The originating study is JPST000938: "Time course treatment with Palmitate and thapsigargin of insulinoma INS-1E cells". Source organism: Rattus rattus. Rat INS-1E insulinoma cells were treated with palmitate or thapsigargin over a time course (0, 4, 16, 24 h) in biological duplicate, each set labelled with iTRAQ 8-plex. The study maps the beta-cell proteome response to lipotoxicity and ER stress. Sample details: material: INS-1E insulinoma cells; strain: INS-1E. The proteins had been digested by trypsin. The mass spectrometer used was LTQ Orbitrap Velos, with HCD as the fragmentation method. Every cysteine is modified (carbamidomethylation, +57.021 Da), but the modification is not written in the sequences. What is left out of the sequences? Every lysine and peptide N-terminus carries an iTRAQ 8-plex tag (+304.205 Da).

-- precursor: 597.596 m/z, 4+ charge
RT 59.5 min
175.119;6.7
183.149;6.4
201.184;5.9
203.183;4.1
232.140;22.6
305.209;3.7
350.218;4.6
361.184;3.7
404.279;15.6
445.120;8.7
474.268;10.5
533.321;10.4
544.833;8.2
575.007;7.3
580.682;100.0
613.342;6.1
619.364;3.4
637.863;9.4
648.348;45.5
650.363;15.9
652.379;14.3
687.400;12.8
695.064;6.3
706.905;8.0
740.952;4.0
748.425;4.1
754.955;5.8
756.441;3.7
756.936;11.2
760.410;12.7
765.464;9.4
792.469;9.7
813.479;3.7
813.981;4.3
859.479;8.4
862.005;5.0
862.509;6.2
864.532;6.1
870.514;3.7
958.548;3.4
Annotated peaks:
175.119: y1 +R
232.140: y2 +G
361.184: y3 +E
474.268: y4 +I
544.833: y9++
637.863: y11++ +GE
687.400: y12++ +V
870.514: y15++ +PIR
580.682: y15+++
404.279: b1 +V
533.321: b2 +E
648.348: b3 +D
650.363: b9++
706.905: b10++ +I
756.441: b11++ +V
613.342: y5-NH3
760.410: y6-NH3
859.479: y7-NH3
958.548: y8-NH3
756.936: y13-NH3++
813.479: y14-NH3++
862.005: y15-NH3++
652.379: internal-PIRVGE
305.209: cleaved tag
813.981: y14-NH3++ isotope
862.509: y15-NH3++ isotope
Likeliest peptide: VEDPIRVGEIVVFRIEGR, 99%
PTMs: only the fixed ones
Molecular formula: C100[13C]7H179N30[15N]O30
Monoisotopic mass: 2386.3639 Da
Intensity explained: 81%
Bond coverage: 12 of 17
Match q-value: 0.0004
Observed mass: 2386.355 Da